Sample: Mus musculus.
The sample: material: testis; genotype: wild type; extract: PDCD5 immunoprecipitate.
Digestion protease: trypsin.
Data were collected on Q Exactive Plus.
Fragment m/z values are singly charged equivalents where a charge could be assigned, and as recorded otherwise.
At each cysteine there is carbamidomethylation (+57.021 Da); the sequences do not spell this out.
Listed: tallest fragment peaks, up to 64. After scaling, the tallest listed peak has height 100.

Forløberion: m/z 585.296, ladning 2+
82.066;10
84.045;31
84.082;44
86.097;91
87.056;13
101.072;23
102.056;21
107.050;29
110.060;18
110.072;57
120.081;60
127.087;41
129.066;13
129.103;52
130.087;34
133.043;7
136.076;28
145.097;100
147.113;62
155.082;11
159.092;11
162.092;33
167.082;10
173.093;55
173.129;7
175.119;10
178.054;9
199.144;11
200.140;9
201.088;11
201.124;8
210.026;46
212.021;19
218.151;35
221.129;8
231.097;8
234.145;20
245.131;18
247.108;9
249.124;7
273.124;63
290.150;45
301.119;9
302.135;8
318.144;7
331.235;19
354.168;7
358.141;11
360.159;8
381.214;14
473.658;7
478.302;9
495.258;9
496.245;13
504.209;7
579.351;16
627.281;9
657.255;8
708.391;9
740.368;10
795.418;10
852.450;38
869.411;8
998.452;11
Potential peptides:
- [+26.0157]-QYGSETFLAK (confidence 0.75)
Measured neutral mass: 1168.577 Da
Peak identities: 147.113 y(1), 218.151 y(2), 331.235 y(3), 478.302 y(4), 579.351 y(5), 708.391 y(6), 795.418 y(7), 852.450 y(8), 155.082 b(1), 318.144 b(2), 129.103 y(1)-H2O, 130.087 y(1)-NH3, 200.140 y(2)-H2O, 201.124 y(2)-NH3, 301.119 b(2)-NH3, 358.141 b(3)-NH3, 127.087 a(1), 290.150 a(2), 84.045 immonium E-H2O, 84.082 immonium K-NH3, 86.097 immonium L/I, 101.072 immonium Q, 102.056 immonium E, 120.081 immonium F, 136.076 immonium Y